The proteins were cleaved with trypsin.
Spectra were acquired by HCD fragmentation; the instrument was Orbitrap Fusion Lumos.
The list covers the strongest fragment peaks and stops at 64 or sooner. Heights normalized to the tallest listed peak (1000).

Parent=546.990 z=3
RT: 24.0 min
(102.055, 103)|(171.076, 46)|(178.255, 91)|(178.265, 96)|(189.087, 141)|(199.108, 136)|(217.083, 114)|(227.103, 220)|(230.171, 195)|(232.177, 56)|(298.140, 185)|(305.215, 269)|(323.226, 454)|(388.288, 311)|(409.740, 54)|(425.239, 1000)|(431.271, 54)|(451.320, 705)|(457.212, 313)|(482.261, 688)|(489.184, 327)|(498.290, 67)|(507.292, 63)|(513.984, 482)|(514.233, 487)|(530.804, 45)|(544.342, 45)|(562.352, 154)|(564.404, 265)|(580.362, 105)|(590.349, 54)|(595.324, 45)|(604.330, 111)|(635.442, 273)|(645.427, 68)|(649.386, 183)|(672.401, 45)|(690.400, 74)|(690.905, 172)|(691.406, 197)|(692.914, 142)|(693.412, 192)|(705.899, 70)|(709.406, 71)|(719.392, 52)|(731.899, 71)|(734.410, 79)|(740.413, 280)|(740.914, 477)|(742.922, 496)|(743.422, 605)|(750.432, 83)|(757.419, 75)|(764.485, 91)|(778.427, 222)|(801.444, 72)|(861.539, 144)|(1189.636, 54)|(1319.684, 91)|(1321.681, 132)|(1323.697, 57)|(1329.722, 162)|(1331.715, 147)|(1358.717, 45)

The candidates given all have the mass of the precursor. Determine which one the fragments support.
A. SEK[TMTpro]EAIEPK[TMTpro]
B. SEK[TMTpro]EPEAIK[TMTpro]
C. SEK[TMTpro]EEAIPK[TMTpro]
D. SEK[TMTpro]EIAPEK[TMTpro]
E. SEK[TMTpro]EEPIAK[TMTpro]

It is B, SEK[TMTpro]EPEAIK[TMTpro]. b and y ions with a match: 7 for A, 9 for B, 6 for C, 7 for D and 7 for E.

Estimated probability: 0.99
Fragment assignments:
| m/z | ion |
|---|---|
| 451.320 | y(1) |
| 635.442 | y(3) |
| 305.215 | cleaved tag |
| 564.404 | y(2) |
| 778.427 | b(4) |
| 649.386 | b(3) |
| 861.539 | y(5) |
| 189.087 | a(2) |
| 217.083 | b(2) |
| 102.055 | immonium E |
| 764.485 | y(4) |
| 750.432 | a(4) |
| 431.271 | y(5)++ |